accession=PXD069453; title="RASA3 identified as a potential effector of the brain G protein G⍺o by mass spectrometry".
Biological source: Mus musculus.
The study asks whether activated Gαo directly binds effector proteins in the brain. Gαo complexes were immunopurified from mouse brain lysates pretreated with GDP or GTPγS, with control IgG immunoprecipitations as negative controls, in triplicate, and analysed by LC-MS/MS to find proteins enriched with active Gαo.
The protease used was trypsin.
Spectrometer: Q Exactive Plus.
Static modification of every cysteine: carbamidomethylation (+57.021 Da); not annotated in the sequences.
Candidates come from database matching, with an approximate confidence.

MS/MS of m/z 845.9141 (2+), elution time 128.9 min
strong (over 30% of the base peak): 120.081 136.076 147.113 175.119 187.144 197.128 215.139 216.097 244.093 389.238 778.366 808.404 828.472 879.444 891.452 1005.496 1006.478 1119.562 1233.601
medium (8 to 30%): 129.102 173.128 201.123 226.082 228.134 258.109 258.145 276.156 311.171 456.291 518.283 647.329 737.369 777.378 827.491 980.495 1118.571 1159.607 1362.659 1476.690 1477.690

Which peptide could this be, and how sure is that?
LTNENLDLMEQ[Deamidated]LEK (almost certain, 99%)

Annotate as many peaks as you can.
  129.102 y1-H2O
  147.113 y1
  187.144 a2
  197.128 b2-H2O
  215.139 b2
  216.097 TN internal
  226.082 NE-H2O internal
  228.134 NL internal
  244.093 NE internal
  258.145 y2-H2O
  276.156 y2
  311.171 b3-H2O
  389.238 y3
  518.283 y4
  647.329 y5
  778.366 y6
  891.452 y7
  1006.478 y8
  1119.562 y9
  1233.601 y10
  1362.659 y11
  1476.690 y12
  1477.690 y12+i

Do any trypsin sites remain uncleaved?
No, none.

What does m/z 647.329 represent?
It is y5 at m/z 647.329: the last 5 residues (EQLEK), charge 1+.

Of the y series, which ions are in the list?
y1, y2, y3, y4, y5, y6, y7, y8, y9, y10, y11 and y12.